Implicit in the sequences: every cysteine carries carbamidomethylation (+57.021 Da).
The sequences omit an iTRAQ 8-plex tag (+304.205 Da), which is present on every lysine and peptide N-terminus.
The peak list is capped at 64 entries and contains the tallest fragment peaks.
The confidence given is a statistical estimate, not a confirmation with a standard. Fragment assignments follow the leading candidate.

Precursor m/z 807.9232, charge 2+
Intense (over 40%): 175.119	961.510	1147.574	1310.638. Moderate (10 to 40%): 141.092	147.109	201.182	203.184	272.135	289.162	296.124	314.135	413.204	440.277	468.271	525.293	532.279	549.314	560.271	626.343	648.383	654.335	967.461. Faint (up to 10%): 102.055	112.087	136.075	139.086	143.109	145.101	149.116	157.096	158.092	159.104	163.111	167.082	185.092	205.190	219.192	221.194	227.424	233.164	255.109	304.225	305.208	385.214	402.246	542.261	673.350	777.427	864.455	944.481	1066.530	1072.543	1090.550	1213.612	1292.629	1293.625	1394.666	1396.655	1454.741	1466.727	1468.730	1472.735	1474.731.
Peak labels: 175.119: y1 +R | 289.162: y2 +N | 402.246: y3 +I | 549.314: y4 +F | 648.383: y5 +V | 777.427: y6 +E | 864.455: y7 +S | 961.510: y8 +P | 1090.550: y9 +E | 1147.574: y10 +G | 468.271: b1 +Y | 525.293: b2 +G | 654.335: b3 +E | 967.461: b6 +PSE | 1066.530: b7 +V | 1213.612: b8 +F | 158.092: y1-NH3 | 272.135: y2-NH3 | 385.214: y3-NH3 | 944.481: y8-NH3 | 1072.543: y9-H2O | 440.277: a1 | 626.343: a3 | 157.096: int. PS-CO | 167.082: int. PS-H2O | 185.092: int. PS | 296.124: int. EPS-H2O | 314.135: int. EPS | 413.204: int. PSEV | 560.271: int. PSEVF | 102.055: immonium E | 112.087: immonium R-NH3 | 136.075: immonium Y
Proposed peptide: YGEPSEVFINR
Confidence in the match: 0.99
Could also be: none
Mods: only the fixed ones; Elemental formula: C66[13C]7H111N18[15N]O22; Intensity explained: 60%; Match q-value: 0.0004; From protein: Paraspeckle component 1 (PSPC1, A0A452EWV1); Position in protein: 102-112; Protein's organism: Capra hircus; Observed mass: 1613.832 Da; Stretches of unproven order: none

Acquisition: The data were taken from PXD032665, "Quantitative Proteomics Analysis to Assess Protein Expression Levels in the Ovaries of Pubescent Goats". The sample comes from Capra hircus. Recorded for this sample: strain: Anhui white goat; material: ovary; itraq mix: prepubertal and pubertal ovaries. Enzyme: trypsin. Instrument = Q Exactive HF.